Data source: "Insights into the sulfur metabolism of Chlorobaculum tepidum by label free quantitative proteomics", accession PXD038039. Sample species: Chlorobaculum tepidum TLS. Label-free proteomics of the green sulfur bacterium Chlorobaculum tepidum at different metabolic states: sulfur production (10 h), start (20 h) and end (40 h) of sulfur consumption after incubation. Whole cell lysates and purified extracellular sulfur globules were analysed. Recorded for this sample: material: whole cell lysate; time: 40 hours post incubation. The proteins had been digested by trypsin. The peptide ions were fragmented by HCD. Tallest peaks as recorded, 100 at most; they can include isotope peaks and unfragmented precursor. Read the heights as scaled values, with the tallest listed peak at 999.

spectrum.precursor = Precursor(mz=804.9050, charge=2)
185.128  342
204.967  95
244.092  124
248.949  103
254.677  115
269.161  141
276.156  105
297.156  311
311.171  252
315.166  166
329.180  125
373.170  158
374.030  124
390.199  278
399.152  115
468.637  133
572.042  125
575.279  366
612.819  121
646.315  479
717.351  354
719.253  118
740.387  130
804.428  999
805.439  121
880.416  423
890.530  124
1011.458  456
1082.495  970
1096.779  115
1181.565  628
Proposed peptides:
* LAGSVVAMYAAGGANEK (confidence 99%)
Modifications: none
Precursor mass error: -1.4 ppm
Backbone bonds with an ion: 11 of 16
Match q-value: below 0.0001
From protein: DUF2723 domain-containing protein (CT2009, Q8KAY9)
Protein positions: 807-823
Species: Chlorobaculum tepidum
Precursor neutral mass: 1607.795 Da
Labelled peaks: 276.16 (y2); 390.20 (y3); 575.28 (y6); 646.32 (y7); 717.35 (y8); 880.42 (y9); 1011.46 (y10); 1082.50 (y11); 1181.57 (y12); 185.13 (b2); 329.18 (b4); 373.17 (y3-NH3); 311.17 (b4-H2O); 244.09 (int(NE)); 315.17 (int(AGSV))